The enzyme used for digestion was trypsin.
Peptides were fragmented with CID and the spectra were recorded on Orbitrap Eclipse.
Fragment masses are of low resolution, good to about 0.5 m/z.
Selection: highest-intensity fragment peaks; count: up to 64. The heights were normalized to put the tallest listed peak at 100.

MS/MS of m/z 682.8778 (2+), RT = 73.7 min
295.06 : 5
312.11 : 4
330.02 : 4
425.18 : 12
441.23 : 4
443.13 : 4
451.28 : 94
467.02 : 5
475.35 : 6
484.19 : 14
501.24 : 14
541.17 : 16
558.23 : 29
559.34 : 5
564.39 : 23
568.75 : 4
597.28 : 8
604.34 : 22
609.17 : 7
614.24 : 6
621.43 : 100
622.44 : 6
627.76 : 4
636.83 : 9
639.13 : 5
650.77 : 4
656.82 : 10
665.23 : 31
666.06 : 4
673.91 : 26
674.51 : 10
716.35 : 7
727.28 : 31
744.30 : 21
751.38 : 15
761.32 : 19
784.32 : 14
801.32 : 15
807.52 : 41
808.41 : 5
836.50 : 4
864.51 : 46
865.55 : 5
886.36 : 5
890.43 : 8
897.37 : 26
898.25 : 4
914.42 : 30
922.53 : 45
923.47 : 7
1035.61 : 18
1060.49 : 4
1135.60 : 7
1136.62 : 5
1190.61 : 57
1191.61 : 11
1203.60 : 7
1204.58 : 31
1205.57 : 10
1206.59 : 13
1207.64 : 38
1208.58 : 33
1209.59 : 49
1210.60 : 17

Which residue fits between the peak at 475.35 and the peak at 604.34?
The gap comes to 128.99. The residue that fits is glutamate (E), residue mass 129.04.

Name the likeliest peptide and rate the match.
(+304.21)-GLEFLPNDR - confident

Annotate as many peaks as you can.
y4 501.24, y5 614.24, y6 761.32, y7 890.43, b2 475.35, b3 604.34, b4 751.38, b5 864.51, b8 1190.61, y4-NH3 484.19, y5-NH3 597.28, y6-NH3 744.30, a5 836.50, p-H2O++ 673.91, b5 isotope 865.55, b8 isotope 1191.61

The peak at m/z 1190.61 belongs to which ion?
That peak, m/z 1190.61, is b8: the first 8 residues (GLEFLPND), charge 1+.

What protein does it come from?
NAD-specific glutamate dehydrogenase, large form (KY5_3163c, A0A291Q8Z4), residues 1286 to 1294.

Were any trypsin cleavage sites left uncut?
Missed sites: 0.

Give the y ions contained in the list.
y4, y5, y6 and y7.